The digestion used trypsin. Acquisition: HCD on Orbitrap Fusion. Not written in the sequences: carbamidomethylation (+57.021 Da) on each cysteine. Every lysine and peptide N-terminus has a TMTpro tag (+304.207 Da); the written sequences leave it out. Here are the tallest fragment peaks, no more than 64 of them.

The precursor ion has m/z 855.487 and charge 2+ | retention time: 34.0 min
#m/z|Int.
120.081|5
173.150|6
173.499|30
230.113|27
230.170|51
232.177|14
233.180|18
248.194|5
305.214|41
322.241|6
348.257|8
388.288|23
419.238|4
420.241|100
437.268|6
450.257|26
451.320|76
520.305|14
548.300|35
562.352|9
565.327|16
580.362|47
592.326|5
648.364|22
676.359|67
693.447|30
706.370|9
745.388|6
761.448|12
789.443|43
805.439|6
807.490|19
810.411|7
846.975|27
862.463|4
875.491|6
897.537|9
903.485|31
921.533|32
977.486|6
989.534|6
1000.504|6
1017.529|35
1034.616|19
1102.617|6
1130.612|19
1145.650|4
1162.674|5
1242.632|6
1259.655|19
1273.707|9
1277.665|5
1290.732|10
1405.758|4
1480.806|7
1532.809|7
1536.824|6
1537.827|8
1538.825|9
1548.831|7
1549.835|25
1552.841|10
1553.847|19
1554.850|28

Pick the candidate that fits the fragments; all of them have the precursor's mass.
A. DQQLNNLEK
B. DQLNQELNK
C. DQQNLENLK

Selected: A, DQQLNNLEK. b and y ions with a match: 16 for A, 8 for B and 10 for C.

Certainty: 0.99
Peak assignments: 420.241 [b1]; 451.320 [y1]; 676.359 [b3]; 580.362 [y2]; 789.443 [b4]; 305.214 [cleaved tag]; 1017.529 [b6]; 548.300 [b2]; 921.533 [y5]; 903.485 [b5]; 693.447 [y3]; 846.975 [p-NH3++]; 648.364 [a3]; 807.490 [y4]; 1130.612 [b7]; 1034.616 [y6]; 1259.655 [b8]; 520.305 [a2]; 761.448 [a4]; 1290.732 [y8]; 1273.707 [y8-NH3]; 562.352 [y2-H2O]; 875.491 [a5]; 1102.617 [a7]; 1242.632 [b8-NH3]; 1000.504 [b6-NH3]; 989.534 [a6]; 1162.674 [y7]; 1145.650 [y7-NH3]